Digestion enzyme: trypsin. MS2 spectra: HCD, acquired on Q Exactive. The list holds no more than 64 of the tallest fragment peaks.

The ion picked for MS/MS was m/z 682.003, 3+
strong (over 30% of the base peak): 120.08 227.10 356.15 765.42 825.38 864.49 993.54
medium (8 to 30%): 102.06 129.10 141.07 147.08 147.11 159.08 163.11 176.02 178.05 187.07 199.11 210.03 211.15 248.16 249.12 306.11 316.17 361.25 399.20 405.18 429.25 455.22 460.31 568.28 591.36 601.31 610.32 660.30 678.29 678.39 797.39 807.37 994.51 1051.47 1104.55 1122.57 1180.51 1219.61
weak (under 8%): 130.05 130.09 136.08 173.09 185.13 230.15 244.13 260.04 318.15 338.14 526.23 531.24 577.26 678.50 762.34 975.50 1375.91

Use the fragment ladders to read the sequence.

The precursor appears at m/z 682.003 with charge 3+; its neutral mass is 2042.987 Da.

The y series is read from the C-terminus and starts from water plus a proton (19.018):
y1 147.11: +128.09 = K
y2 248.16: +101.05 = T
y3 361.25: +113.09 = L/I
y4 460.31: +99.06 = V
y5 591.36: +131.05 = M
y6 678.39: +87.03 = S
y7 765.42: +87.03 = S
y8 864.49: +99.07 = V
y9 993.54: +129.05 = E
y10 1122.57: +129.03 = E
y11 1219.61: +97.04 = P
Delta (MH+ - last y): 824.38 = a gap, left open

b ions: N-terminus first, starting mass one proton (1.007):
b 187.07: +186.06 = possibly W, or A + D, or E + G (order not shown)
b 531.24: +344.17 = a gap, left open
b 825.38: +294.14 = maybe F + F
b 1051.47: +226.09 = possibly E + P (order not shown)
b 1180.51: +129.04 = E

Result: [gap 186.06][gap 344.17][gap 294.14]PEEVSSMVLTK, incomplete where a mass is shown. Each L may be isoleucine.

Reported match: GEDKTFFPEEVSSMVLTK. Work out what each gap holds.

Gap 186.06 -> GE (186.064)
Gap 344.17 -> DKT (344.170)
Gap 294.14 -> FF (294.137)
The whole peptide comes to 2042.987 Da, against 2042.987 measured.

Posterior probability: 99%
Ions assigned:
  102.06 E immonium
  120.08 F immonium
  129.10 y1-H2O
  130.09 y1-NH3
  147.11 y1
  159.08 a2
  187.07 b2
  199.11 internal-PE-CO
  227.10 internal-PE
  230.15 y2-H2O
  244.13 internal-DK
  248.16 y2
  249.12 internal-TF
  306.11 internal-SSM
  338.14 internal-PEE-H2O
  356.15 internal-PEE
  361.25 y3
  405.18 internal-VSSM
  455.22 internal-PEEV
  460.31 y4
  531.24 b5
  591.36 y5
  601.31 y11-H2O++
  610.32 y11++
  660.30 b6-H2O
  678.39 y6
  765.42 y7
  797.39 a7
  807.37 b7-H2O
  825.38 b7
  864.49 y8
  993.54 y9
  1051.47 b9
  1104.55 y10-H2O
  1122.57 y10
  1180.51 b10
  1219.61 y11